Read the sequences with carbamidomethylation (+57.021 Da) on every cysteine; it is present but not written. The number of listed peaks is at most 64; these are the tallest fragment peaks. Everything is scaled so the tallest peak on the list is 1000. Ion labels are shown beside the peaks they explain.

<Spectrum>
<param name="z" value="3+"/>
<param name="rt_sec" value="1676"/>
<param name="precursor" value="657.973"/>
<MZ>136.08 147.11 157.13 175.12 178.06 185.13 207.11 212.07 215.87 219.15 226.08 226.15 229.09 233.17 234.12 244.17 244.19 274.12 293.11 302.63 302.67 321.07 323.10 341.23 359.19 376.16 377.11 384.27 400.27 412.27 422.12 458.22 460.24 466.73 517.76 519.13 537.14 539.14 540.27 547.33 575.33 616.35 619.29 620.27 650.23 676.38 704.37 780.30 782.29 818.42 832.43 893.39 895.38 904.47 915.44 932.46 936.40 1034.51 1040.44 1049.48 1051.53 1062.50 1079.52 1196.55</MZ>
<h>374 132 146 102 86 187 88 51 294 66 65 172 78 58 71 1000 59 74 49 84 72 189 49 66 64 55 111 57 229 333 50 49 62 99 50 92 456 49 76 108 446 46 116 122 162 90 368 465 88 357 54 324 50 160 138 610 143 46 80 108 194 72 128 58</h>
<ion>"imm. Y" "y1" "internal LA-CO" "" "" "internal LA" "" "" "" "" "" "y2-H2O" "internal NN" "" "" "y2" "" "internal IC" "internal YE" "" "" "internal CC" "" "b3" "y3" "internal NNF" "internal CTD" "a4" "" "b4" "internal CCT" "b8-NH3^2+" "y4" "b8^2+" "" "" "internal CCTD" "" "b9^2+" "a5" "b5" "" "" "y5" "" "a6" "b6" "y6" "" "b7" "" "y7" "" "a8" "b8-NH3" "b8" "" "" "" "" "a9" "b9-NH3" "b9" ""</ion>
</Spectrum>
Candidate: RLAAYENNFICCTDPK [firm, 99%]
Calculated monoisotopic mass: 1970.8979 Da | Share of listed intensity explained: 75% | Cleavages seen: 13 of 15 | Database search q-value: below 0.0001

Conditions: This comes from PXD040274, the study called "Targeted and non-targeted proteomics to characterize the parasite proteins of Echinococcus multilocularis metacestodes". The sample under study is from Echinococcus multilocularis. Experimental condition: material: metacestode vesicle tissue; method: nanoLC C18, Q Exactive, data-dependent label-free. enzyme=trypsin. Spectra were acquired by HCD fragmentation.